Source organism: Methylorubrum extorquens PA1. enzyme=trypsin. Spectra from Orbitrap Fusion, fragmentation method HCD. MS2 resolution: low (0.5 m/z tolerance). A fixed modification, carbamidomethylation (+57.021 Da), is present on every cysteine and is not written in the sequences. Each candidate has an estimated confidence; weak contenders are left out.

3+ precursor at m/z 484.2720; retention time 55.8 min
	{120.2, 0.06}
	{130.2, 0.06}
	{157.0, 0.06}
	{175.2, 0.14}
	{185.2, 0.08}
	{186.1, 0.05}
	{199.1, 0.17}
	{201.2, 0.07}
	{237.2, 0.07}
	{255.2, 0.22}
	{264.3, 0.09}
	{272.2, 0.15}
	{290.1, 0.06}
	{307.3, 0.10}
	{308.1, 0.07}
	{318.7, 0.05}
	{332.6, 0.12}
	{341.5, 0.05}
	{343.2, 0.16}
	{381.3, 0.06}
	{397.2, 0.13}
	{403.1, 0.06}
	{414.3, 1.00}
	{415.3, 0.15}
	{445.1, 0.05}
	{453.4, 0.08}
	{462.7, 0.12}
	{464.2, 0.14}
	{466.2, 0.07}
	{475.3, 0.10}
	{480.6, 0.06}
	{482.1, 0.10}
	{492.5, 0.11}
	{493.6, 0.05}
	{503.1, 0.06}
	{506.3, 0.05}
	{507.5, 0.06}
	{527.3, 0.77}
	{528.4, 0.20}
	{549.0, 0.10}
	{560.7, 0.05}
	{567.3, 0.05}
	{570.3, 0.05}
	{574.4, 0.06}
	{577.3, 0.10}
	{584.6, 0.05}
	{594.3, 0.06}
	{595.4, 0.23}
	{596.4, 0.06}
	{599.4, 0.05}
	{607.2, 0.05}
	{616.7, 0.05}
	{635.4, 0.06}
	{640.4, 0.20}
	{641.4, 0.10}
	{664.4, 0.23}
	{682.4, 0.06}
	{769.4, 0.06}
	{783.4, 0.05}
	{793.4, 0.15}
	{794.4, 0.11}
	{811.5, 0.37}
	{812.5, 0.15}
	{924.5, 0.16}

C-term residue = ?
R, arginine.

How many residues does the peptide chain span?
Peptide length = 14 residues.

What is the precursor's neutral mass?
From (m/z − 1.00728) × 3 we get 1449.794 Da.

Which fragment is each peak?
y1 = 175.2 | y2 = 272.2 | y3 = 343.2 | y4 = 414.3 | y5 = 527.3 | y5^2 = 264.3 | y6 = 640.4 | y7 = 769.4 | b2 = 237.2 | b3 = 308.1 | b6 = 595.4 | b7 = 682.4 | b8 = 811.5 | b9 = 924.5 | b9^2 = 462.7 | y2-17 = 255.2 | b3-18 = 290.1 | b5-18 = 464.2 | b6-18 = 577.3 | b7-18^2 = 332.6 | b8-18 = 793.4 | a6 = 567.3 | y4-17 or b8-18^2 = 397.2 | y4 iso1 = 415.3 | y5 iso1 = 528.4 | b6 iso1 = 596.4 | y6 iso1 = 641.4 | b8 iso1 = 812.5

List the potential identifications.
HVASSLSEILAAPR (prob. 99%)